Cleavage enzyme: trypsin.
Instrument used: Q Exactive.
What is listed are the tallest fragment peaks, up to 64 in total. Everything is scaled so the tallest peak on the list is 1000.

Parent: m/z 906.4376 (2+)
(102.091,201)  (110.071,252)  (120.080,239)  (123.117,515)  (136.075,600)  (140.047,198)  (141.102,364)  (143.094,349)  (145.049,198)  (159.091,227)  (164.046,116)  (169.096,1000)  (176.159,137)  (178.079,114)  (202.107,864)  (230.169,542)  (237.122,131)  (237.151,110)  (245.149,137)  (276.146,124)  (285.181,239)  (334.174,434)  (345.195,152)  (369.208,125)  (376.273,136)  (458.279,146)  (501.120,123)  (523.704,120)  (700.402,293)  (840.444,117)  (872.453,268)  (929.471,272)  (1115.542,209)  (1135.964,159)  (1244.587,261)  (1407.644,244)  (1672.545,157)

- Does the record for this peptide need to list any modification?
  Yes, this peptide has a TMT 6/10/11-plex tag on the N-terminus.

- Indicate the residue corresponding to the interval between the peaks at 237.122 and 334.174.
  The observed gap, 97.052, agrees with the residue mass of proline (P), 97.053.

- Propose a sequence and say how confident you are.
  * [+229.1629]-DLLEGDGWEYAPAF: 99%

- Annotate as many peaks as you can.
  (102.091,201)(n/a)  (110.071,252)(n/a)  (120.080,239)(immonium F)  (123.117,515)(n/a)  (136.075,600)(immonium Y)  (140.047,198)(n/a)  (141.102,364)(n/a)  (143.094,349)(n/a)  (145.049,198)(n/a)  (159.091,227)(immonium W)  (164.046,116)(n/a)  (169.096,1000)(n/a)  (176.159,137)(n/a)  (178.079,114)(n/a)  (202.107,864)(n/a)  (230.169,542)(cleaved tag)  (237.122,131)(y2)  (237.151,110)(n/a)  (245.149,137)(n/a)  (276.146,124)(n/a)  (285.181,239)(n/a)  (334.174,434)(y3)  (345.195,152)(b1)  (369.208,125)(n/a)  (376.273,136)(n/a)  (458.279,146)(b2)  (501.120,123)(n/a)  (523.704,120)(n/a)  (700.402,293)(b4)  (840.444,117)(n/a)  (872.453,268)(b6)  (929.471,272)(b7)  (1115.542,209)(b8)  (1135.964,159)(n/a)  (1244.587,261)(b9)  (1407.644,244)(b10)  (1672.545,157)(n/a)

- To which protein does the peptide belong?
  C2 domain-containing protein (NEMVEDRAFT_v1g50027, A7SHC4), residues 826 to 839.

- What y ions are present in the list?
  y2 and y3.

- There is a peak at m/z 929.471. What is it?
  The ion at m/z 929.471 is b7, corresponding to the first 7 residues (DLLEGDG), charge 1+.